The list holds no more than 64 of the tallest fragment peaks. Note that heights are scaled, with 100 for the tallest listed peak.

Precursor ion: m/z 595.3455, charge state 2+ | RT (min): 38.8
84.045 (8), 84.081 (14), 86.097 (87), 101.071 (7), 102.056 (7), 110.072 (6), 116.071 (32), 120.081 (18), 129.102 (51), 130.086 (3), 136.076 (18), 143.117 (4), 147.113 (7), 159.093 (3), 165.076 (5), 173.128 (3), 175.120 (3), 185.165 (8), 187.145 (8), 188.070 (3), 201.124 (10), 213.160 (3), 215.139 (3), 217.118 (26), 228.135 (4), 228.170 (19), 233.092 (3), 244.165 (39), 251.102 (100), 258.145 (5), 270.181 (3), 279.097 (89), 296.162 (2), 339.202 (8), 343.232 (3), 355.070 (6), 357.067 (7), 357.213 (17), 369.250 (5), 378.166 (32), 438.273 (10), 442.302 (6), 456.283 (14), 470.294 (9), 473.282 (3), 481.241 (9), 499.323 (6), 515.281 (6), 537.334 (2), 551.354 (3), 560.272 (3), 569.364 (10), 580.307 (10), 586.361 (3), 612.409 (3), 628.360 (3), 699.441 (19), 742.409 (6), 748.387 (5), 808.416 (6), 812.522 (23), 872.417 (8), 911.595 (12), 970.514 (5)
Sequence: DYVISLGVVKP
ID confidence: high, 99%
Also possible: none in contention
PTMs: none; Formula: C56H92N12O16; Theoretical neutral mass: 1188.6754 Da; Precursor error: +0.9 ppm; Measured neutral mass: 1188.676 Da; Residues the ladder does not order: D1-Y2
Labelled peaks: {"84.081": "immonium K-NH3", "86.097": "immonium L/I", "116.071": "y1", "136.076": "immonium Y", "173.128": "int. IS-CO", "185.165": "int. VI-CO", "201.124": "int. IS", "213.160": "int. VI", "228.170": "int. VK", "244.165": "y2", "251.102": "a2", "258.145": "int. SLG", "270.181": "int. LGV", "279.097": "b2", "343.232": "y3", "357.213": "int. SLGV", "369.250": "int. LGVV", "378.166": "b3", "442.302": "y4", "499.323": "y5", "560.272": "b5-H2O", "612.409": "y6", "699.441": "y7", "748.387": "b7", "812.522": "y8", "911.595": "y9"}

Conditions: Species of origin: Homo sapiens. Recorded for this sample: run type: fraction series; strain: Hep3B; material: cells; health: hepatocellular carcinoma; method: Q Exactive, data-dependent LC-MS/MS; fraction: fraction 9. Tandem mass spectra were obtained by HCD.